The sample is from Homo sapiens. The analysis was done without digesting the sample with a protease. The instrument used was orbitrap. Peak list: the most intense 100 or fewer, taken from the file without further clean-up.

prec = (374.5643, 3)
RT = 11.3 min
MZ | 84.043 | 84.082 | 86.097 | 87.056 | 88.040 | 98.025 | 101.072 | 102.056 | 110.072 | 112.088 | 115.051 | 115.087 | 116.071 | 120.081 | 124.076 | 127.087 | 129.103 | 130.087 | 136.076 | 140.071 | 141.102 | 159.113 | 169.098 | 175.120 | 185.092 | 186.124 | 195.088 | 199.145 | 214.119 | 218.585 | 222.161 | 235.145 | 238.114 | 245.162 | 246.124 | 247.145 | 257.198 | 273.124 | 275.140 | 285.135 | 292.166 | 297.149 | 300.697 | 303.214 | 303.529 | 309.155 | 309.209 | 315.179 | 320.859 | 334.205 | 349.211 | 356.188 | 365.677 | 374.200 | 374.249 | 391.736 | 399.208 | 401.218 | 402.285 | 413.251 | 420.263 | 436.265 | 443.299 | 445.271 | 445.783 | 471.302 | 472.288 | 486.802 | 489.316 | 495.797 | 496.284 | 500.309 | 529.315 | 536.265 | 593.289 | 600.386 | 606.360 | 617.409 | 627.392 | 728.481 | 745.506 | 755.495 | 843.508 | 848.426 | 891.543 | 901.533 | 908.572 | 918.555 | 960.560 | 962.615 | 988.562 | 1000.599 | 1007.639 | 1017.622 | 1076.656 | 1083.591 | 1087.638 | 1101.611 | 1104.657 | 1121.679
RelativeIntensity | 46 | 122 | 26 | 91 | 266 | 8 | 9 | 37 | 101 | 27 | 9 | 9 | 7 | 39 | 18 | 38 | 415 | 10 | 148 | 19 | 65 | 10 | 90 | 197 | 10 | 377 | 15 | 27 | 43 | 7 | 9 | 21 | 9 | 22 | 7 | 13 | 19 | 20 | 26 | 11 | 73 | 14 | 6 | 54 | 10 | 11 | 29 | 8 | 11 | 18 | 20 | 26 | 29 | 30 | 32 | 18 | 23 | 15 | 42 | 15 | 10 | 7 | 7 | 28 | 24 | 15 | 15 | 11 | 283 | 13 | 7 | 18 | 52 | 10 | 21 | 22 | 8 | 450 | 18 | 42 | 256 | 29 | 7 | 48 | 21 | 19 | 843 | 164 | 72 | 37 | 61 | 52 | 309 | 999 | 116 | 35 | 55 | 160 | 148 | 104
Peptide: NVYKKSVKR
How sure: confident, 99%
Mass error: -0.5 ppm | Share of listed intensity explained: 49% | Bond coverage: 8 of 8 | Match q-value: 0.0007 | From protein: Zinc finger protein 654 (ZNF654, Q8IZM8) | Protein's organism: Homo sapiens | Observed mass: 1120.671 Da | Stretches of unproven order: none
Peak identities: imm. K-NH3 (84.082), a1 (87.056), imm. R-NH3 (112.088), imm. Y (136.076), y1 (175.120), a2 (186.124), b2 (214.119), y4(2+) (245.162), internal-KK (257.198), internal-YK (292.166), y5-NH3(2+) (300.697), y2 (303.214), y7(3+) (303.529), y5(2+) (309.209), y3 (402.285), internal-YKK (420.263), internal-KKSV (443.299), y7-H2O(2+) (445.783), y4-H2O (471.302), y4-NH3 (472.288), y4 (489.316), y5-NH3 (600.386), y5 (617.409), y6-NH3 (728.481), y6 (745.506), y7-NH3 (891.543), y7 (908.572), y8 (1007.639), precursor (1121.679)